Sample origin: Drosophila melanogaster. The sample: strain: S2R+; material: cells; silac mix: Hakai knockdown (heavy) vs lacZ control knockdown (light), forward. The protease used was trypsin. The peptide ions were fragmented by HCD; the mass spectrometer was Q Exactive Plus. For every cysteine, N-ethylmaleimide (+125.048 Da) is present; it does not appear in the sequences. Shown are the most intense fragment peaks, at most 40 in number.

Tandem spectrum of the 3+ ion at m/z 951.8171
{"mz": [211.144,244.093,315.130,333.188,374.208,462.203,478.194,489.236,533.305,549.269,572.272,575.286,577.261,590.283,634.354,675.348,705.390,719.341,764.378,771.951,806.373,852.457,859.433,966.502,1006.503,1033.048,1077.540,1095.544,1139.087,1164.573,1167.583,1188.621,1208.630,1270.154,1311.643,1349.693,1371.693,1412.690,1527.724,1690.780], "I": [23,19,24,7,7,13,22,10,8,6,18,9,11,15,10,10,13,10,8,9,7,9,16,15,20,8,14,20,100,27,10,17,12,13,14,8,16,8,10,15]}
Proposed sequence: DAGAYVPDSFDTLGELIHHVYGELVK(+8.01)
Estimated probability: 0.60
Measured neutral mass: 2852.429 Da
Peaks accounted for: 244.09 b3 | 315.13 b4 | 478.19 b5 | 549.27 a6 | 577.26 b6 | 1033.05 y18(2+) | 1139.09 y20(2+) | 1188.62 y21(2+) | 1270.15 y22(2+)